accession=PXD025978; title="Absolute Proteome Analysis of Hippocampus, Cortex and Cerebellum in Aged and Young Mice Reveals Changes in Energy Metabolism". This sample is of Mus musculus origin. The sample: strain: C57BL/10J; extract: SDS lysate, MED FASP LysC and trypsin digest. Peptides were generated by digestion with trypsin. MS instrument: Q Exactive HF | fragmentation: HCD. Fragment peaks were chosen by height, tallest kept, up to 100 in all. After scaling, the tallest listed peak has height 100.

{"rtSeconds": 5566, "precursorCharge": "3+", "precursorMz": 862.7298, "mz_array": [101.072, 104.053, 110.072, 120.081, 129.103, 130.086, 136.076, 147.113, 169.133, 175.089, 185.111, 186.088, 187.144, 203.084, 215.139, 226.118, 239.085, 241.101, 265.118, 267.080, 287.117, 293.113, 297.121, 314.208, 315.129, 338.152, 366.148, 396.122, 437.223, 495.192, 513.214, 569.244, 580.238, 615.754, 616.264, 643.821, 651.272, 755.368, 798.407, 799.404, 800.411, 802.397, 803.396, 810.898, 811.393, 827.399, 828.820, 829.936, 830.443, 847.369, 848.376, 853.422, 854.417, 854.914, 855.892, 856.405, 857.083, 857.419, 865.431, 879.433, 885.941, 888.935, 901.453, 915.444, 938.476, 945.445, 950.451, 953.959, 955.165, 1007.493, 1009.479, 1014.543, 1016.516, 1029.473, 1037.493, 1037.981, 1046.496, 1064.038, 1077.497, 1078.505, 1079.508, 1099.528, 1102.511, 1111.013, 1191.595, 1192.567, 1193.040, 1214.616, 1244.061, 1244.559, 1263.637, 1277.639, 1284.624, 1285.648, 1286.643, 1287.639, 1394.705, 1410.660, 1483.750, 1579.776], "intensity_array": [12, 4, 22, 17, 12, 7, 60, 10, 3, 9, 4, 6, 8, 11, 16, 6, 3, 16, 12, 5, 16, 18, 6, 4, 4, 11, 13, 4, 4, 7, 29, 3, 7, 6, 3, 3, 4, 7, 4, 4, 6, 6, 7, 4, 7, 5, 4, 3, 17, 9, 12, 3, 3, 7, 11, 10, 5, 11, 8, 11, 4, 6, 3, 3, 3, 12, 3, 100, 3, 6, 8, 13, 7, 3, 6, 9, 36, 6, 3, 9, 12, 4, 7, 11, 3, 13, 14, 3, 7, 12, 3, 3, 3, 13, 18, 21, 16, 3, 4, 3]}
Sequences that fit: {"VCYEGQPVGEFIRCLQNHPEHM": 0.90}
Formula: C112H168N32O33S3
Calculated monoisotopic mass: 2585.1614 Da
Error: +2.4 ppm
Intensity explained: 54%
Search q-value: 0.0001
Source protein: Glycerol-3-phosphate dehydrogenase [NAD(+)], cytoplasmic (Gpd1, P13707)
Residues: 328-349
Taxon: Mus musculus
Observed mass: 2585.168 Da
Residues whose order the peaks leave open: G5-Q6, P7-V8, E10-H18, P19-E20, H21-M22
Labelled peaks:
immonium Q: 101.072
immonium M: 104.053
immonium H: 110.072
immonium F: 120.081
immonium Y: 136.076
a2: 175.089
internal GQ: 186.088
b2: 203.084
internal QP: 226.118
internal CY-CO: 239.085
internal YE-CO: 265.118
internal CY: 267.080
y2: 287.117
internal YE: 293.113
internal EGQ-H2O: 297.121
internal EGQ: 315.129
a3: 338.152
b3: 366.148
internal CYE: 396.122
b4: 495.192
y4: 513.214
y13^2: 827.399
y14-NH3^2: 847.369
y14^2: 855.892
y16-NH3^2: 945.445
y16^2: 953.959
y17-NH3^2: 1009.479
b18^2: 1037.493
y18-NH3^2: 1037.981
y18^2: 1046.496
b19-NH3^2: 1077.497
y19-NH3^2: 1102.511
y19^2: 1111.013
y20^2: 1192.567
y21^2: 1244.061
y21^2 M+1: 1244.559